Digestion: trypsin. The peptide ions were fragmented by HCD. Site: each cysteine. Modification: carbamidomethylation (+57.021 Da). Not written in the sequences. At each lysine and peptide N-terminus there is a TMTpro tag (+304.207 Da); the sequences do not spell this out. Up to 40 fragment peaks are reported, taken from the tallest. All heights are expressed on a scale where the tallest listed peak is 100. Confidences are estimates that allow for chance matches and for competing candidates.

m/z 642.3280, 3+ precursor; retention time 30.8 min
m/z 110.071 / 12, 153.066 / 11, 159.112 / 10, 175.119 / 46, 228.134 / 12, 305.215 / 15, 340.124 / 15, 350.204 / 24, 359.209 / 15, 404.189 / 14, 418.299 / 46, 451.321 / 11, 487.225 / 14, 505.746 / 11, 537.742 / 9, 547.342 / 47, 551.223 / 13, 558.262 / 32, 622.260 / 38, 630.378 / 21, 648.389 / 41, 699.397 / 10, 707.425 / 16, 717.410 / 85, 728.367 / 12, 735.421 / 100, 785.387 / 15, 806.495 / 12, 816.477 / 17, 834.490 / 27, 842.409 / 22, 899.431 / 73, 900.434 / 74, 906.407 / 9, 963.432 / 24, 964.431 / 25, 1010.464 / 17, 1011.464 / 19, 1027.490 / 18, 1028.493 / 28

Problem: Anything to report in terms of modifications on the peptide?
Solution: Yes, it has oxidation on M13.

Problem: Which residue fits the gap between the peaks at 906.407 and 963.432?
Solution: Measured gap 57.025 versus residue mass 57.021: a match to glycine (G).

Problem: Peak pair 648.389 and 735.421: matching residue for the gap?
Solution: The peaks are 87.032 apart, matching serine (S) with residue mass 87.032.

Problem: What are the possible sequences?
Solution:
1. LETSVQGGGGLAM(+15.99)NDR (99%)

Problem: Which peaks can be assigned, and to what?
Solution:
- 175.119: y_1
- 228.134: int(VQ)
- 305.215: intact tag
- 404.189: y_3
- 418.299: b_1
- 487.225: y_4-CH4SO
- 547.342: b_2
- 551.223: y_4
- 558.262: y_5-CH4SO
- 622.260: y_5
- 630.378: b_3-H2O
- 648.389: b_3
- 707.425: a_4
- 717.410: b_4-H2O
- 728.367: y_7-CH4SO
- 735.421: b_4
- 785.387: y_8-CH4SO
- 806.495: a_5
- 816.477: b_5-H2O
- 834.490: b_5
- 842.409: y_9-CH4SO
- 899.431: y_10-CH4SO
- 900.434: y_10-CH4SO M+1
- 906.407: y_9
- 963.432: y_10
- 964.431: y_10 M+1
- 1027.490: y_11-CH4SO

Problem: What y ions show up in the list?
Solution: y1, y3, y4, y5, y9 and y10.

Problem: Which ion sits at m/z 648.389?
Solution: m/z 648.389 is labelled b_3, which refers to the first 3 residues (LET), charge 1+.

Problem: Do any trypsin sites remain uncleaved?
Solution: Missed cleavages: none.

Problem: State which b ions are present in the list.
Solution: b1, b2, b3, b4 and b5.